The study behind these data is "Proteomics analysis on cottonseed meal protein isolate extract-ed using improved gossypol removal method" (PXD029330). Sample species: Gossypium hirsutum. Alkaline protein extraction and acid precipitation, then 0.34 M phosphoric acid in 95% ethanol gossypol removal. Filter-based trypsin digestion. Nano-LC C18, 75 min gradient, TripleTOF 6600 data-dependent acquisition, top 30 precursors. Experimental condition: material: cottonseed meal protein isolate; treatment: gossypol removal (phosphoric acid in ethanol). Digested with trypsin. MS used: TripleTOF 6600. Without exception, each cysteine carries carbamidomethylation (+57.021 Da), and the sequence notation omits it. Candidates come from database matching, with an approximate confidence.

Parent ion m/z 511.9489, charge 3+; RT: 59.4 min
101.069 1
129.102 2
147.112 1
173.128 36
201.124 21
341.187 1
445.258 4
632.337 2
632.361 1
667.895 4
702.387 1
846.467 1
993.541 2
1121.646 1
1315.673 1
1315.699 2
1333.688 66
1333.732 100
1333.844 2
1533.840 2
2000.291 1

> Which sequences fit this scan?
TVPDKFTLGELWK, 99%

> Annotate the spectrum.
[(147.112, "y1"), (632.337, "y5"), (846.467, "y7"), (993.541, "y8"), (1121.646, "y9"), (1333.732, "y11"), (201.124, "b2"), (129.102, "y1-H2O"), (1315.699, "y11-H2O"), (173.128, "a2"), (1533.840, "precursor"), (702.387, "int. PDKFTL")]